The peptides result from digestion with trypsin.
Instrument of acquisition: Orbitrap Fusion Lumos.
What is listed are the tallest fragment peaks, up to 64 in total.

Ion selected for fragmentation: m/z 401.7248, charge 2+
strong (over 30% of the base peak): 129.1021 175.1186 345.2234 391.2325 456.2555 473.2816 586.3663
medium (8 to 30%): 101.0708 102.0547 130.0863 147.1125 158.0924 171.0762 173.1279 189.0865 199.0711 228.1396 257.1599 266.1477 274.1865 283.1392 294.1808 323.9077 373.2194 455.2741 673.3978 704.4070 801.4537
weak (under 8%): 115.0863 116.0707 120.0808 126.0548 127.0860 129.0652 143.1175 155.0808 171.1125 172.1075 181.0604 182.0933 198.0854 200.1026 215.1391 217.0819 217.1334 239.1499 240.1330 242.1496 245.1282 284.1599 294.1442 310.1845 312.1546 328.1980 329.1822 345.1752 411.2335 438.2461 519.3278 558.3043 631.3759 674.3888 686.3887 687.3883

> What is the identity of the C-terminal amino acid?
Arginine, written R.

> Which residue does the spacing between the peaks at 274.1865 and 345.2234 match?
Difference 71.0369, in line with alanine (A) (residue mass 71.0371).

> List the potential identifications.
1. ESIQAVR, confident, 99%

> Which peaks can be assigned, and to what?
- 101.0708: immonium Q
- 102.0547: a1
- 143.1175: internal AV-28
- 158.0924: y1-17
- 171.1125: internal AV
- 172.1075: internal QA-28
- 175.1186: y1
- 189.0865: a2
- 199.0711: b2-18
- 200.1026: internal QA
- 217.0819: b2
- 242.1496: internal IQ
- 257.1599: y2-17
- 274.1865: y2
- 312.1546: b3-18
- 328.1980: y3-17
- 329.1822: internal SIQ
- 345.2234: y3
- 455.2741: y4-18
- 456.2555: y4-17
- 473.2816: y4
- 586.3663: y5
- 673.3978: y6

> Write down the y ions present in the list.
y1, y2, y3, y4, y5 and y6.

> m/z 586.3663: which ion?
The m/z 586.3663 peak is y5, meaning the last 5 residues (IQAVR), charge 1+.

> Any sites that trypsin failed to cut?
Missed sites: 0.

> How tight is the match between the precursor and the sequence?
The mass error is +0.7 ppm, as the calculated m/z is 401.7245.